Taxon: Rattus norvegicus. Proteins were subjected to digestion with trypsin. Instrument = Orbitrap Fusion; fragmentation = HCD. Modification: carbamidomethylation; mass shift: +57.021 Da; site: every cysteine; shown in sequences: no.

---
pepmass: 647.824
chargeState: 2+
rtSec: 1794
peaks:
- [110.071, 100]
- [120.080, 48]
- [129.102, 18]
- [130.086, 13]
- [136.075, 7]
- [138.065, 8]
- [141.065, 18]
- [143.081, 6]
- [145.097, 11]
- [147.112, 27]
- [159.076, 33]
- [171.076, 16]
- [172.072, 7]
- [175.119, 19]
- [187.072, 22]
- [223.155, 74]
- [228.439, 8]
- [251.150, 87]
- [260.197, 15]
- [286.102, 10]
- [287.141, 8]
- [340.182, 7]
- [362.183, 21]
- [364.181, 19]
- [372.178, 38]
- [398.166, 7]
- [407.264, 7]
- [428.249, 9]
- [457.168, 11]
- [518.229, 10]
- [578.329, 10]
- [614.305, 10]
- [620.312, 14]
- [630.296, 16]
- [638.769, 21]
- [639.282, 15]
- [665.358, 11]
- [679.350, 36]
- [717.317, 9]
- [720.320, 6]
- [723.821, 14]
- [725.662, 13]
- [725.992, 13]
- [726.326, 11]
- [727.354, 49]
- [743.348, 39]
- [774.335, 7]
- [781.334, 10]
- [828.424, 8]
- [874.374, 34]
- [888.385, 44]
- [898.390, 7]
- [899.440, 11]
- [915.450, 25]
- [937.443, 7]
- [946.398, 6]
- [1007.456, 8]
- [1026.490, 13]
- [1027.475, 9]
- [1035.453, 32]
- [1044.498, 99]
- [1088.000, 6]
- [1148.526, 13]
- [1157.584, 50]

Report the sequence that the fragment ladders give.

With a charge of 2+, the precursor at m/z 647.824 amounts to 1293.633 Da as a neutral molecule.

The y-ion series, read from the C-terminus, with a start of 19.018 (water plus a proton):
y1 147.112: +128.094 = K
y2 260.197: +113.085 = L/I
y3 407.264: +147.067 = F
y5 578.329: +171.065 = tentatively G + N, order unknown
y6 665.358: +87.029 = S
y7 828.424: +163.066 = Y
y8 915.450: +87.026 = S
y9 1044.498: +129.048 = E
y10 1157.584: +113.086 = L/I
From the final y ion to the full peptide (MH+): 137.06 = H

b ions read from the N-terminal end; the starting point is a proton (1.007):
b2 251.150: +250.143 = tentatively H + L/I, order unknown
b(n) 717.317: +466.167 = a gap that this step does not resolve
b(n) 774.335: +57.018 = G
b(n) 888.385: +114.050 = N
b(n) 1035.453: +147.068 = F
b(n) 1148.526: +113.073 = L/I
Last b -> MH+ - H2O (whole peptide): 128.10 = K

The peptide that matches is HLESYSGNFLK, with a calculated mass of 1293.635 Da. Note that the steps do not separate L from I.

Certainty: 99%
Matched peaks: 110.071 [immonium H] | 1044.498 [y9+] | 251.150 [b2+] | 223.155 [a2+] | 1157.584 [y10+] | 120.080 [immonium F] | 888.385 [b8+] | 1035.453 [b9+] | 147.112 [y1+] | 915.450 [y8+] | 362.183 [b3-H2O+] | 129.102 [y1-H2O+] | 260.197 [y2+] | 1148.526 [b10+] | 130.086 [y1-NH3+] | 1026.490 [y9-H2O+] | 665.358 [y6+] | 518.229 [b9++] | 578.329 [y5+] | 717.317 [b6+] | 1027.475 [y9-NH3+] | 1007.456 [a9+] | 828.424 [y7+] | 774.335 [b7+] | 136.075 [immonium Y] | 172.072 [int GN] | 407.264 [y3+]